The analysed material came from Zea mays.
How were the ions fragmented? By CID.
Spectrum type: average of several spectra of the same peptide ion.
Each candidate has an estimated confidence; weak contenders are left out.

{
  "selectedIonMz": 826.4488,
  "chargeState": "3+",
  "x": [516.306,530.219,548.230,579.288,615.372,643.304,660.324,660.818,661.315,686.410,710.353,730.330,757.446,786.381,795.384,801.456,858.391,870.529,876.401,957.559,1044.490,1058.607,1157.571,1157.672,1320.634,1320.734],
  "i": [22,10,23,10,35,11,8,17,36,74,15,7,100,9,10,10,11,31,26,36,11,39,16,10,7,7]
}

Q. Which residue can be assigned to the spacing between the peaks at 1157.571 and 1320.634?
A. The spacing of 163.063 matches tyrosine (Y), whose residue mass is 163.063.

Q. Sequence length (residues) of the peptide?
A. The peptide has 23 residues.

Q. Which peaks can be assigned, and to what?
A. y4 516.306; y5 +V 615.372; y6 +A 686.410; y7 +A 757.446; y8 +L 870.529; y9 +S 957.559; y10 +T 1058.607; y11 +V 1157.672; y12 +Y 1320.734; y15++ +PAI 801.456; b5 548.230; b6 +I 661.315; b8 +SQ 876.401; b10 +PA 1044.490; b11 +I 1157.571; b12 +Y 1320.634; b5-H2O 530.219; b6-H2O 643.304; b7-H2O 730.330; b8-H2O 858.391

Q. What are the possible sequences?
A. LDSTMISQPAIYVTSLAAVEVLR (confidence 99%)

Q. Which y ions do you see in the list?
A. y4, y5, y6, y7, y8, y9, y10, y11, y12 and y15.